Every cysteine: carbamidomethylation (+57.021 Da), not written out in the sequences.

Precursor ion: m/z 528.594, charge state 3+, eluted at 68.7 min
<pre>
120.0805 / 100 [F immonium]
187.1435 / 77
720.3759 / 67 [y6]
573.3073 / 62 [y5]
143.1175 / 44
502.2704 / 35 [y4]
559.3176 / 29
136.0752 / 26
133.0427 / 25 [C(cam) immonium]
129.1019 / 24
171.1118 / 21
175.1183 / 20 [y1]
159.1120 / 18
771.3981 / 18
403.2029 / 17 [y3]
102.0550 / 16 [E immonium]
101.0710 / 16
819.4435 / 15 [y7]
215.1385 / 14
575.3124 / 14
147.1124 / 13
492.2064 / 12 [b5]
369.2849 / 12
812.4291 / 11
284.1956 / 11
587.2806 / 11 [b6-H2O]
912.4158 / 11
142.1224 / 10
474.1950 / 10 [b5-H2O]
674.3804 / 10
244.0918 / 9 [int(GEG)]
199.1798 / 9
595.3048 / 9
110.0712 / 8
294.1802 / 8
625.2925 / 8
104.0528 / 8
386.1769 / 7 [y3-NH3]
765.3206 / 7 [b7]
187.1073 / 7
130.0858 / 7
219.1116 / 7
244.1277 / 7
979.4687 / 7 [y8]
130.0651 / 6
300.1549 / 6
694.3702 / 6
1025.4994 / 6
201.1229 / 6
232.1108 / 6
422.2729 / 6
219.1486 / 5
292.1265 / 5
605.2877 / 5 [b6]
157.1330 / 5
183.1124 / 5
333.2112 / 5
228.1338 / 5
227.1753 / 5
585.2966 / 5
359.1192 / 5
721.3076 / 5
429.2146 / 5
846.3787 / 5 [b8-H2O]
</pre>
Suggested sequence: TGEGFLCVFAVNNR
Certainty: 99%
Also possible: none
PTMs: only the fixed ones
Chemical formula: C69H106N20O21S
Theoretical neutral mass: 1582.7562 Da
Share of listed intensity explained: 44%
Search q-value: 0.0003
Source protein: small monomeric GTPase (LOC116286412, A0A6P8GX05)
Neutral mass: 1582.760 Da

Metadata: Sample species: Actinia fragacea. Recorded for this sample: material: nematocysts; extract: SDT buffer protein extract, trypsin digest. The peptides come from proteins digested with trypsin. The experiment used Q Exactive HF as its mass spectrometer.